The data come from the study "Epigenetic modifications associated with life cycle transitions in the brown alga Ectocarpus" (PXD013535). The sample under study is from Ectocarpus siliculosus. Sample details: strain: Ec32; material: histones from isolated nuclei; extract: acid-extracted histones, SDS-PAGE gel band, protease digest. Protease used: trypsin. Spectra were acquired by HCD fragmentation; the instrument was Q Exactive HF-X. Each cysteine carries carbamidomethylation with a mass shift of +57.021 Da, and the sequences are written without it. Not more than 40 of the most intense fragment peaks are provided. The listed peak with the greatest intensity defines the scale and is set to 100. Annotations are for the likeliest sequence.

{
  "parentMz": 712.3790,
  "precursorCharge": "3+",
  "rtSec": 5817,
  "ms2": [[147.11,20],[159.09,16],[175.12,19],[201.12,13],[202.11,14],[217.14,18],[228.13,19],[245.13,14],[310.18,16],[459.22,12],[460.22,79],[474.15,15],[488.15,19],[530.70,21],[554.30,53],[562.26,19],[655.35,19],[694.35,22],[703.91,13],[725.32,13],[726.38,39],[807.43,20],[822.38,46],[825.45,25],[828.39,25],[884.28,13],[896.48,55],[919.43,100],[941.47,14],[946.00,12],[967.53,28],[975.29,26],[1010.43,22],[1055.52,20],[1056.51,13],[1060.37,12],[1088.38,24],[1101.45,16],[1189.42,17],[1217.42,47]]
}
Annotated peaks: 147.11 -> y1, 159.09 -> W immonium, 310.18 -> y2, 554.30 -> y4, 655.35 -> y5, 726.38 -> y6, 807.43 -> y7-H2O, 825.45 -> y7, 828.39 -> b7, 896.48 -> y8, 941.47 -> b8, 967.53 -> y9, 1055.52 -> b9
Assignment: WAQEIAELNLAAVATPFYK
Assignment confidence: 0.99
Modified residues: none
Calculated mass: 2134.1099 Da
Precursor error: +2.5 ppm
Matched intensity: 35%
Cleavages seen: 11 of 18
Protein's organism: Ectocarpus siliculosus
Residues whose order the peaks leave open: W1-E7, P16-F17